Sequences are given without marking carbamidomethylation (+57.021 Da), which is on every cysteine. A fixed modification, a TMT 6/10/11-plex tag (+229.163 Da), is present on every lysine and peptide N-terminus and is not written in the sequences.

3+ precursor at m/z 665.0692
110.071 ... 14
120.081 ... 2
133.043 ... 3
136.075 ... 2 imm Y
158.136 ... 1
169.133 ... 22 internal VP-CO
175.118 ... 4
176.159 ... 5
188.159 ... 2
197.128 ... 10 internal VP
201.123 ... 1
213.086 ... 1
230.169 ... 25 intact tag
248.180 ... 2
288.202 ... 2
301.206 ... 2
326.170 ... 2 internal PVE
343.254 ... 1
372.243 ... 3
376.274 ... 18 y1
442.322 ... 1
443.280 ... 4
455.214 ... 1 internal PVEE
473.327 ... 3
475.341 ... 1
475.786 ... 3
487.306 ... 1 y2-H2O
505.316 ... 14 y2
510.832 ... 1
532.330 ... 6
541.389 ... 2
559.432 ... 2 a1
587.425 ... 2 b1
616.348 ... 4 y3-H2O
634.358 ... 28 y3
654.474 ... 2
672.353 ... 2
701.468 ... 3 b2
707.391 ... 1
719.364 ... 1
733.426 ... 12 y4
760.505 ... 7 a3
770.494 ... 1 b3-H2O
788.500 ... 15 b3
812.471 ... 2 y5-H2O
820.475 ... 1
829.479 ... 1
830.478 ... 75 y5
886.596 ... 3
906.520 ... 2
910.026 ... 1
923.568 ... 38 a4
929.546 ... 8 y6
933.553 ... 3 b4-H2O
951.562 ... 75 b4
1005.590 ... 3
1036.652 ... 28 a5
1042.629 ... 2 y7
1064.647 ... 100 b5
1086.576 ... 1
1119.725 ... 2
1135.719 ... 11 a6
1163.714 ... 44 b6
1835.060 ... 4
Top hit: KNSYLVPVEEK, firm, 99%
PTMs: only the fixed ones; Chemical formula: C83[13C]12H156N17[15N]3O25; Theoretical neutral mass: 1992.1864 Da; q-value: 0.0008; Source protein: Peptidase S1 domain-containing protein (NEMVEDRAFT_v1g2158, A7SZF8); Residues: 168-178; Neutral mass: 1992.186 Da; Residues the ladder does not order: none

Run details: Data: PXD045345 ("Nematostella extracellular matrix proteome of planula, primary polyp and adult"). Material from Nematostella vectensis was analysed. Conditions of this sample: material: decellularized mesoglea (extracellular matrix). Protein cleavage by trypsin. The instrument used was Q Exactive.